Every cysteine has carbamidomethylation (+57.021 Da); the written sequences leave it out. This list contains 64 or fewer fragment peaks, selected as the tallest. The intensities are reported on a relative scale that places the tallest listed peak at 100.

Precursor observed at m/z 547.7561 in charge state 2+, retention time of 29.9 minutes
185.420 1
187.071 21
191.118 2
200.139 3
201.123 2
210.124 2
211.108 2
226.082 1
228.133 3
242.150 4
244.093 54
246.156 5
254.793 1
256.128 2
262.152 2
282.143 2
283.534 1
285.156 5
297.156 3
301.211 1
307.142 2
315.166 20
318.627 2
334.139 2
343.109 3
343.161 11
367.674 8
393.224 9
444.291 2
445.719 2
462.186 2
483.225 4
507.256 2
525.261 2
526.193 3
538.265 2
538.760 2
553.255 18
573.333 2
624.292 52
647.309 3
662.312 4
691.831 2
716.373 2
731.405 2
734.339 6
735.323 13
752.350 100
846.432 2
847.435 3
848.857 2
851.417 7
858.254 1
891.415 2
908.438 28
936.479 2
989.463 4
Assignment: DAGVQACFAR
Probability correct: 99%
PTMs: only the fixed ones
Calculated mass: 1093.4975 Da
Species: Chaetomium thermophilum
What each peak is: 187.071: b_2, 200.139: internal VQ-CO, 226.082: b_3-H2O, 228.133: internal VQ, 244.093: b_3, 246.156: y_2, 285.156: internal GVQ, 315.166: a_4, 343.161: b_4, 393.224: y_3, 553.255: y_4, 624.292: y_5, 735.323: y_6-NH3, 752.350: y_6, 851.417: y_7, 891.415: y_8-NH3, 908.438: y_8

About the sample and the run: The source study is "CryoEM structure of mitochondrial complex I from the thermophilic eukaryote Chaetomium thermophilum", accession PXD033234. The biological source of the sample is Thermochaetoides thermophila. Conditions of this sample: material: purified mitochondrial complex I. The digestion used trypsin. These are HCD spectra acquired on Orbitrap Fusion Lumos.